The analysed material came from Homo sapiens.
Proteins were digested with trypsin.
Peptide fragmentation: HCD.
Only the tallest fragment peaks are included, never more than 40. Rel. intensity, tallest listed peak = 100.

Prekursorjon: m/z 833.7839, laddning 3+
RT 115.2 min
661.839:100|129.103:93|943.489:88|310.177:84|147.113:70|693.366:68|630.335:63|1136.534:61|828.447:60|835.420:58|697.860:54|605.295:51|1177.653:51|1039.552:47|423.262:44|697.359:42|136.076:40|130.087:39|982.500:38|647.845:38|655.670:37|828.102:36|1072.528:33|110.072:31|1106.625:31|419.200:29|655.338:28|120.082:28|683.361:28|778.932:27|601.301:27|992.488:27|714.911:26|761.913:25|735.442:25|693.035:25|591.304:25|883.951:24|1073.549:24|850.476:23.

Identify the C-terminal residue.
That is lysine (K).

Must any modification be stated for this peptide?
No, none.

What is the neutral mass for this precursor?
The neutral mass is 2498.330 Da, from (m/z − 1.00728) × 3.

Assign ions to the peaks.
y1+ +K = 147.113 | y2+ +Y = 310.177 | y3+ +L = 423.262 | y6+ +AQI = 735.442 | y7+ +D = 850.476 | y9+ +KQ = 1106.625 | y10+ +A = 1177.653 | y13++ +EHL = 778.932 | b5+ = 601.301 | b8+ +KVD = 943.489 | b9+ +E = 1072.528 | b10++ +H = 605.295 | b11++ +L = 661.839 | b12++ +A = 697.359 | b17++ = 982.500 | y1-H2O+ = 129.103 | y1-NH3+ = 130.087 | p-NH3+++ = 828.102 | immonium H = 110.072 | immonium Y = 136.076 | b12++ iso1 = 697.860

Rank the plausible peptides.
RDESLKVDEHLAKQDAQILYK
Confidence: secure